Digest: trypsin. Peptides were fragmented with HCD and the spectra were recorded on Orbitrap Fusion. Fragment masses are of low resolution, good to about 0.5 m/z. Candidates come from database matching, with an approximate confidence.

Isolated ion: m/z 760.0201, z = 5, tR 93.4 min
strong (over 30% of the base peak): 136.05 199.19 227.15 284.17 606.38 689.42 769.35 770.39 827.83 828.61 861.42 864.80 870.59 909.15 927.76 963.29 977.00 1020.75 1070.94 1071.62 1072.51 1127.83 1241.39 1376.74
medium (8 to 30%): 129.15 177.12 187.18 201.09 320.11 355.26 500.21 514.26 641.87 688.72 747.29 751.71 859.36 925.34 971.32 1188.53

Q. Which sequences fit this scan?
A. LIGAPPGYVGFDQGGLLTDAVIKHPHAVLLLDEIEK
Confidence: 99%

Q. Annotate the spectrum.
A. 859.36 -> y7, 1071.62 -> y9, 1376.74 -> y12, 688.72 -> y12 2+, 1020.75 -> y18 2+, 1070.94 -> y19 2+, 1127.83 -> y20 2+, 1241.39 -> y23 2+, 827.83 -> y23 3+, 977.00 -> y27 3+, 227.15 -> b2, 284.17 -> b3, 355.26 -> b4, 606.38 -> b7, 769.35 -> b8, 925.34 -> b10, 129.15 -> y1-H2O, 500.21 -> y4-H2O, 199.19 -> a2, 909.15 -> y25 3+ or b27 3+, 927.76 -> y16 2+ or b19-H2O 2+, 963.29 -> y17 2+ or b20-H2O 2+, 136.05 -> imm. Y, 770.39 -> b8 isotope

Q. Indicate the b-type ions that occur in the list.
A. b2, b3, b4, b7, b8 and b10.